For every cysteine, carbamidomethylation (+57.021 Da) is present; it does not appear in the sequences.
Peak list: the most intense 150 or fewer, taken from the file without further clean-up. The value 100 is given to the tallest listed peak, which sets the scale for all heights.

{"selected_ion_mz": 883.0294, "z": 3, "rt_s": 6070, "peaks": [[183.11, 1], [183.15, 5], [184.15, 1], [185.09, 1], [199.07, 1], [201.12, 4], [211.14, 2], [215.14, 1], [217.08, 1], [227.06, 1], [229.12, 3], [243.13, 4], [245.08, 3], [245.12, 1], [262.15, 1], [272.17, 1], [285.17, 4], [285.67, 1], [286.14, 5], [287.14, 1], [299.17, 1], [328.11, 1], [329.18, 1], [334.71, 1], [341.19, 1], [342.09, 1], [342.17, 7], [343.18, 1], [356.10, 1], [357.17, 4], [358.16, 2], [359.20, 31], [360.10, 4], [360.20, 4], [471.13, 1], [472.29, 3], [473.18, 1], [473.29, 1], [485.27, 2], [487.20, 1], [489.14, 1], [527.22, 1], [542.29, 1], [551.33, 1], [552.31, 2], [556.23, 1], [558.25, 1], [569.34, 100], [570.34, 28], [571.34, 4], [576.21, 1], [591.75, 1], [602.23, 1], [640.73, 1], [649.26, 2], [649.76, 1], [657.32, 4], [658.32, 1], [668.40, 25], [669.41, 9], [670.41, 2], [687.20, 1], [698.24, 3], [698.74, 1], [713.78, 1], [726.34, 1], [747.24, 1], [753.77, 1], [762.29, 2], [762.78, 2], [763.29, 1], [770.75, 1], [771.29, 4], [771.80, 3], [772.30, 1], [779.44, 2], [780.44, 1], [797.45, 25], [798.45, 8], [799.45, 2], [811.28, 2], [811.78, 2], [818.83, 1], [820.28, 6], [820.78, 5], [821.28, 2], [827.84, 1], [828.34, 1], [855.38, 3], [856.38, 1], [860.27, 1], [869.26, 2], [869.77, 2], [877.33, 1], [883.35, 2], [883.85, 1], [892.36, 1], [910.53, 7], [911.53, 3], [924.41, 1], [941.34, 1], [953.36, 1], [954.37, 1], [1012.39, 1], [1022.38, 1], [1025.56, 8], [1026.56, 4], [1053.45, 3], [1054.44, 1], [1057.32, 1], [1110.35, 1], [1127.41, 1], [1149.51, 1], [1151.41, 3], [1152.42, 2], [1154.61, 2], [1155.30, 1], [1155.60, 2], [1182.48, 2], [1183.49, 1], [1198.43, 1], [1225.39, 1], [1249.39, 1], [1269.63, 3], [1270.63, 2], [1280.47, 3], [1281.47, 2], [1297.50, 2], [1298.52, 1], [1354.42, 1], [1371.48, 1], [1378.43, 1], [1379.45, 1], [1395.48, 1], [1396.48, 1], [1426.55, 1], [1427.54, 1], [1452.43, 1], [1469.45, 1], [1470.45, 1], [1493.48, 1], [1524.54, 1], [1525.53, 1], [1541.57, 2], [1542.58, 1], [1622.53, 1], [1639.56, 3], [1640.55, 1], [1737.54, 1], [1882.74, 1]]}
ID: VADAKGDS(ph)ES(ph)EEDEDLEVPIPSR (0.99)
PTMs: phosphorylation on S8 and phosphorylation on S10 | Calculated monoisotopic mass: 2646.0623 Da | Precursor error: +1.5 ppm | Matched intensity: 82% | Backbone bonds with an ion: 17 of 22 | Stretches of unproven order: V1-D3, S8-E9, S10-E11, S22-R23
What each peak is:
internal PI-CO 183.15
internal PI-CO isotope 184.15
internal PS 185.09
internal DL-CO 201.12
internal PI 211.14
internal LE-CO 215.14
internal ED-CO 217.08
internal ED-H2O 227.06
internal DL 229.12
internal LE 243.13
internal ED 245.08
y2-NH3 245.12
y2 262.15
y5++ 285.17
y5++ isotope 285.67
b3 286.14
b3 isotope 287.14
a4 329.18
y6++ 334.71
y3-H2O 341.19
internal DED-H2O 342.09
y3-NH3 342.17
y3-NH3 isotope 343.18
b4 357.17
internal EDL 358.16
y3 359.20
internal DED 360.10
y3 isotope 360.20
y4 472.29
internal DEDL 473.18
y4 isotope 473.29
b5 485.27
internal EDLE 487.20
internal EDED 489.14
b6 542.29
y5-H2O 551.33
y5-NH3 552.31
y5 569.34
y5 isotope 570.34
y5 2nd isotope 571.34
b11-H3PO4++ 576.21
b12-H3PO4++ 640.73
b7 657.32
b7 isotope 658.32
y6 668.40
y6 isotope 669.41
y6 2nd isotope 670.41
b13-H3PO4++ 698.24
b13-H3PO4++ isotope 698.74
b8-H3PO4 726.34
b13++ 747.24
y7-H2O 779.44
y7-H2O isotope 780.44
y7 797.45
y7 isotope 798.45
y7 2nd isotope 799.45
b15-H3PO4++ 820.28
b15-H3PO4++ isotope 820.78
b15-H3PO4++ 2nd isotope 821.28
b9-H3PO4 855.38
b9-H3PO4 isotope 856.38
b15-H2O++ 860.27
y8 910.53
y8 isotope 911.53
b17-H3PO4++ 941.34
b9 953.36
b9 isotope 954.37
b10-H3PO4 1022.38
y9 1025.56
y9 isotope 1026.56
b11-H3PO4 1151.41
b11-H3PO4 isotope 1152.42
b11 1249.39
y11 1269.63
y11 isotope 1270.63
b12-H3PO4 1280.47
b12-H3PO4 isotope 1281.47
b12 1378.43
b13-H3PO4 1395.48
b13-H3PO4 isotope 1396.48
b14-H3PO4 1524.54
b14-H3PO4 isotope 1525.53
b15-H3PO4 1639.56
b15-H3PO4 isotope 1640.55
b15 1737.54

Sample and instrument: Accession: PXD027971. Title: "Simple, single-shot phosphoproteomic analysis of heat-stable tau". Organisms in this study: Macaca mulatta and Rattus norvegicus. Recorded for this sample: material: dorsolateral prefrontal cortex; time: 25.3 years of age; age group: aged; extract: heat-stable fraction, TiO2 phosphopeptide enrichment. The enzyme used for digestion was trypsin. Mass spectrometer: Q Exactive.